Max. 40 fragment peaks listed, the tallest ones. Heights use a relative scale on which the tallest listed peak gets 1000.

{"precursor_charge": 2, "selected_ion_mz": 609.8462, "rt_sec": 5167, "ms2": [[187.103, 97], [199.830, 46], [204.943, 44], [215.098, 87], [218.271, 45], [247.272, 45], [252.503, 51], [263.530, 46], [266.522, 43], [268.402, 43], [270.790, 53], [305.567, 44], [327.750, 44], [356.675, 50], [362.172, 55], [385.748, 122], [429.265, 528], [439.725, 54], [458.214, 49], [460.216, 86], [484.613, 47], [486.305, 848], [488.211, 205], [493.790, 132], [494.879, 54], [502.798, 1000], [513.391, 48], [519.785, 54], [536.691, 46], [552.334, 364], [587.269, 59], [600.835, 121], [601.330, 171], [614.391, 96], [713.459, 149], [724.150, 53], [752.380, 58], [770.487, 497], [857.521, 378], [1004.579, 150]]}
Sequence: DVFSGVKPLTR
Confidence in the match: almost certain
Modifications: none | Molecular formula: C55H91N15O16 | Intensity explained: 80% | Cleavages seen: 7 of 10 | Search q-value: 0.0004 | From protein: WASH complex subunit 5 (WASHC5, Q12768) | Location: 455-465 | Protein's organism: Homo sapiens | Precursor neutral mass: 1217.678 Da | Residues the ladder does not order: P8-R11
Peaks accounted for: 215.098 = b(2)+ | 362.172 = b(3)+ | 385.748 = y(7)++ | 429.265 = y(8)++ | 486.305 = y(4)+ | 488.211 = b(5)-H2O+ | 493.790 = y(9)-H2O++ | 502.798 = y(9)++ | 552.334 = y(10)++ | 600.835 = p-H2O++ | 601.330 = p-NH3++ | 614.391 = y(5)+ | 713.459 = y(6)+ | 770.487 = y(7)+ | 857.521 = y(8)+ | 1004.579 = y(9)+

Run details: Source organism: Homo sapiens. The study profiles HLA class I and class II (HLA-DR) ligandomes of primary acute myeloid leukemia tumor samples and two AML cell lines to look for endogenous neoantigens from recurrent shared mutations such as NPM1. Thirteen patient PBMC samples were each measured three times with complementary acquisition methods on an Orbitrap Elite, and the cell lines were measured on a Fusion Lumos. Experimental condition: material: peripheral blood mononuclear cells; clinical group: acute myeloid leukemia; extract: HLA-bound peptides (immunoprecipitation). No protease was used to prepare these peptides. Fragment ions were generated by CID.